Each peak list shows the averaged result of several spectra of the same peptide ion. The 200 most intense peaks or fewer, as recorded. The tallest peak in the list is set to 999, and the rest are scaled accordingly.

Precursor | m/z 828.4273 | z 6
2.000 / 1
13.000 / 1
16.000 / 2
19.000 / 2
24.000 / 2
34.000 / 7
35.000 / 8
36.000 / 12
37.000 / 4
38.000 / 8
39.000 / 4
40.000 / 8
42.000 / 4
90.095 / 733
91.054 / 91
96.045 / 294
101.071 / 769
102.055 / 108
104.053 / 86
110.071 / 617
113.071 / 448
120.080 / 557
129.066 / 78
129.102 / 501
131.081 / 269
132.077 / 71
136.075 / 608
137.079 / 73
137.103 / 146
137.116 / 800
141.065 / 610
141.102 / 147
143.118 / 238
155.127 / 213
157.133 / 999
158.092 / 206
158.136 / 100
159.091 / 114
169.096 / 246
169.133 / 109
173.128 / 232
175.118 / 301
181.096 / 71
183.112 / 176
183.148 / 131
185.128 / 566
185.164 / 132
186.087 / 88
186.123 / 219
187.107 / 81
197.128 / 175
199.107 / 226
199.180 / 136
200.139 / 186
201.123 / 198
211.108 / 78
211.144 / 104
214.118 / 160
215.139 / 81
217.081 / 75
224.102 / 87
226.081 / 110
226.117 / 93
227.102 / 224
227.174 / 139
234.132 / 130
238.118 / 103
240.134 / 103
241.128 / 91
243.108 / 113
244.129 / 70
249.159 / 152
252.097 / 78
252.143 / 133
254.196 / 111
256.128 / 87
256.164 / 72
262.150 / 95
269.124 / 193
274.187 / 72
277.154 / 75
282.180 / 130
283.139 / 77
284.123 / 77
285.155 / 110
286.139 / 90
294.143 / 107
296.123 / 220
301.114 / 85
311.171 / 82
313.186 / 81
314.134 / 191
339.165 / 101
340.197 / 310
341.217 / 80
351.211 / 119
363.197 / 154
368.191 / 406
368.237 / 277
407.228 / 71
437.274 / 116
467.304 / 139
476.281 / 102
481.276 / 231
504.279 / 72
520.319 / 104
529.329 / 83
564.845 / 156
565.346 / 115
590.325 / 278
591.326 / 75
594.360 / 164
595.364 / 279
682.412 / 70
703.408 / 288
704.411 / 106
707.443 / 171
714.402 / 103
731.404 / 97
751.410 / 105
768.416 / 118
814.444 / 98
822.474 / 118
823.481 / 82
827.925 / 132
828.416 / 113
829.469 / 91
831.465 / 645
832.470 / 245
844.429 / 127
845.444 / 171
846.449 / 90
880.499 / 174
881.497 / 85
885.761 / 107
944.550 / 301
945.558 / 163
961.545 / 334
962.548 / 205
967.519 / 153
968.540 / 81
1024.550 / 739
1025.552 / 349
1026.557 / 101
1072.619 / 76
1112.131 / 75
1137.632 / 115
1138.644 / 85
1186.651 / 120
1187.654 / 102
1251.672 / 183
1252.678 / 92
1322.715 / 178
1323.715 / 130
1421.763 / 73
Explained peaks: 101.071 Q immonium | 102.055 E immonium | 104.053 M immonium | 110.071 H immonium | 120.080 F immonium | 136.075 Y immonium | 137.079 Y immonium+i | 157.133 a2 | 158.092 y1-NH3 | 158.136 a2+i | 175.118 y1 | 185.128 b2 | 226.117 internal-VGS-H2O | 244.129 internal-VGS | 262.150 y2 | 285.155 internal-GLN | 296.123 internal-PES-H2O | 301.114 internal-QDG | 314.134 internal-PES | 341.217 b4 | 363.197 y3 | 407.228 y7-H2O(2+) | 476.281 y4 | 590.325 y5 | 591.326 y5+i | 703.408 y6 | 704.411 y6+i | 814.444 y7-NH3 | 828.416 parent(6+) | 831.465 y7 | 832.470 y7+i | 944.550 y8 | 945.558 y8+i | 1186.651 y10 | 1187.654 y10+i
Interpretation: AIVGSGAFAHSSGIHQDGVLKNRENYEIMTPESIGLNQIQLNLTSR [60%]

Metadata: In terms of species, the sample is from Escherichia coli. Method used for fragmentation: HCD.